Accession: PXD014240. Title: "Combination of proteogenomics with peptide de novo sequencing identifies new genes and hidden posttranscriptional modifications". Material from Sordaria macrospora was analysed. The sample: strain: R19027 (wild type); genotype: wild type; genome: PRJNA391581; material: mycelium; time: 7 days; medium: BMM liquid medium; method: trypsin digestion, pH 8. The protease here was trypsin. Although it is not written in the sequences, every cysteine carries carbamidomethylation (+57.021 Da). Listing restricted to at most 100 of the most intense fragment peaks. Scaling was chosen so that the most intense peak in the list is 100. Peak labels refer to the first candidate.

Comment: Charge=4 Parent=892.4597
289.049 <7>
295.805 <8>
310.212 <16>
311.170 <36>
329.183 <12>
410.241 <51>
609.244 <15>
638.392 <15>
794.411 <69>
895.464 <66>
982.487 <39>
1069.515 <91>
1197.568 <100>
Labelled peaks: y7 (794.411), y8 +T (895.464), y9 +S (982.487), y10 +S (1069.515), y11 +Q (1197.568), b3 +IQS (329.183), b6 +VPL (638.392), b3-H2O (311.170), b4-H2O (410.241), int(VPL) (310.212)
Top candidate: IQSVPLVIGQFM(ox)EAIDQNTGIVQSSTGSNYVVR (0.60)
Precursor neutral mass: 3565.810 Da